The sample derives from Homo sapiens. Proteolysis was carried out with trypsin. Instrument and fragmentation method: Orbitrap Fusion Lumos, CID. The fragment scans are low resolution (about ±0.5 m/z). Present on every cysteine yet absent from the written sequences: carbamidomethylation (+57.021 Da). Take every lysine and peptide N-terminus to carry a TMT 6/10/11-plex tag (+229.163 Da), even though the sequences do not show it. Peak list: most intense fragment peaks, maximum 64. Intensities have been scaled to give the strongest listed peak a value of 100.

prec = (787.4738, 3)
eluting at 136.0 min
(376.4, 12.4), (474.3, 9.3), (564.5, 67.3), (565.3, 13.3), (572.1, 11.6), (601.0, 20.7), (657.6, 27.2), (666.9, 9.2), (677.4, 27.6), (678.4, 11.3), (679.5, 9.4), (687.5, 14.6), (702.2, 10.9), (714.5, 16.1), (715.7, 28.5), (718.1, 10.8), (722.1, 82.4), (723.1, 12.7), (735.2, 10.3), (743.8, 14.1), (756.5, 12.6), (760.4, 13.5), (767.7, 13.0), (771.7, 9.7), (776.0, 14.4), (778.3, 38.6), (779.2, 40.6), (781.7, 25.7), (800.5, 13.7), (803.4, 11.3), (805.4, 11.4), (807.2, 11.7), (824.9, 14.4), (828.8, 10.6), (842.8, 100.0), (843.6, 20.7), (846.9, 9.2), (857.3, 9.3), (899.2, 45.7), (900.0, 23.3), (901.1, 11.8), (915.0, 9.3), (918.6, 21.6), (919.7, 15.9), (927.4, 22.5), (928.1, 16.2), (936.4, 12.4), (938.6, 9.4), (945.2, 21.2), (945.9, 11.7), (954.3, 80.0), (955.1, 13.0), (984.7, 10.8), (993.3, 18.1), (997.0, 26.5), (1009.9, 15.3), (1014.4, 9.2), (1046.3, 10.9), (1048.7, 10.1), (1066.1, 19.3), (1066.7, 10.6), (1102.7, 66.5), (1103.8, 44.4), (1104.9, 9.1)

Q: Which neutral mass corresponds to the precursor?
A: That works out to 2359.400 Da: (m/z − 1.00728) × 3.

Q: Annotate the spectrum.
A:
ion	m/z
y1	376.4
y3	564.5
y4	677.4
y5	805.4
y6	918.6
y12^2	945.2
y13^2	1009.9
b4	714.5
b6^2	601.0
b7^2	657.6
b8^2	722.1
b9^2	778.3
b10^2	842.8
b11^2	899.2
b13^2	993.3
p-H2O^3	781.7
y3 isotope	565.3
y4 isotope	678.4
y6 isotope	919.7

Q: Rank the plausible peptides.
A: LELEKELELQIGMK
Certainty: 0.99

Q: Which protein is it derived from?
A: RUN and FYVE domain-containing protein 1 (RUFY1, Q96T51), residues 415 to 428.

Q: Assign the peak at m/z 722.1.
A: m/z 722.1, ion b8^2, the first 8 residues (LELEKELE), charge 2+.

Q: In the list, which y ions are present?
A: y1, y3, y4, y5, y6, y12 and y13.